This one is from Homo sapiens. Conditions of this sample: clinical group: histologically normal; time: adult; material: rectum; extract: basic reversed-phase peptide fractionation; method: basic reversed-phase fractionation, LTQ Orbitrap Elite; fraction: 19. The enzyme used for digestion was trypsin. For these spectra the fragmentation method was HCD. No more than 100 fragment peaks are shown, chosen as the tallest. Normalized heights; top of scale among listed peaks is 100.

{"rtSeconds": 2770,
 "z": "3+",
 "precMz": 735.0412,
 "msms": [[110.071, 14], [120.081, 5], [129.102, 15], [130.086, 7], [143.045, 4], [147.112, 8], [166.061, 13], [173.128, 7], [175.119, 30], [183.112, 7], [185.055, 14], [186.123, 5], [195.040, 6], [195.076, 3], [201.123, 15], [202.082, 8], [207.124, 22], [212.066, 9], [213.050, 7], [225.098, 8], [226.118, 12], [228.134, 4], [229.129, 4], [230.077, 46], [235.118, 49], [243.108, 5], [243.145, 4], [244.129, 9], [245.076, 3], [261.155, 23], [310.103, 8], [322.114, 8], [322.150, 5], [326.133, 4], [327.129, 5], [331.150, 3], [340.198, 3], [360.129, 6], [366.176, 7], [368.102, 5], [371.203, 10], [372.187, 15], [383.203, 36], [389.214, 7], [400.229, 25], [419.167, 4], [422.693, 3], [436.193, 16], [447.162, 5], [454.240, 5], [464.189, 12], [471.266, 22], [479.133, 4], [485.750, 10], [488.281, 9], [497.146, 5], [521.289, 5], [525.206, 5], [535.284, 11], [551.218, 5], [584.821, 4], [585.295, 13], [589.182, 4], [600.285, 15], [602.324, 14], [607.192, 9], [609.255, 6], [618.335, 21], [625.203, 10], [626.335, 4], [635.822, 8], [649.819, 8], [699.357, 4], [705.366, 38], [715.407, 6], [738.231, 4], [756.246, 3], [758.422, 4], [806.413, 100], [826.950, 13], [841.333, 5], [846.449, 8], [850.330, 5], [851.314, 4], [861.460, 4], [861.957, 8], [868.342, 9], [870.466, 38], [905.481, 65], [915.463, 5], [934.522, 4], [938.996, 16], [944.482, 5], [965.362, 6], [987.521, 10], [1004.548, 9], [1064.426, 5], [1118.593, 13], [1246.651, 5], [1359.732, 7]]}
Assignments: y1+ +R 175.12 | y3+ +PQ 400.23 | y4+ +A 471.27 | y5+ +F 618.34 | y6+ +S 705.37 | y7+ +T 806.41 | y8+ +V 905.48 | y9+ +V 1004.55 | y10+ +N 1118.59 | y11+ +Q 1246.65 | y12+ +I 1359.73 | y13++ +R 758.42 | y14++ +H 826.95 | y15++ +S 870.47 | y16++ +H 939.00 | y16+++ 626.34 | y17++ +P 987.52 | b2+ +DN 230.08 | b3+ +P 327.13 | b4+ +H 464.19 | b5+ +S 551.22 | b7++ +HR 422.69 | b10++ +IQN 600.29 | b11++ +V 649.82 | b12++ +V 699.36 | y3-NH3+ 383.20 | y4-NH3+ 454.24 | y15-H2O++ 861.46 | y15-NH3++ 861.96 | b2-H2O+ 212.07 | b2-NH3+ 213.05 | b3-NH3+ 310.10 | b4-NH3+ 447.16 | a2+ 202.08 | a4+ 436.19 | internal-VT-CO 173.13 | internal-VT-H2O 183.11 | internal-VT 201.12 | internal-PH-CO 207.12 | internal-HS 225.10 | internal-PQ 226.12 | internal-PH 235.12 | internal-QN 243.11 | internal-PHS 322.15 | imm. H 110.07 | imm. F 120.08
Best candidate: DNPHSHRIQNVVTSFAPQR
Est. probability: 0.99
Modified residues: none
Formula: C94H147N33O29
Theoretical neutral mass: 2202.1042 Da
Precursor mass error: -1.1 ppm
Explained intensity: 67%
Backbone bonds with an ion: 16 of 18
Protein match: Laminin subunit beta-2 (LAMB2, P55268)
Position in protein: 101-119
Residues the ladder does not order: D1-N2, P17-Q18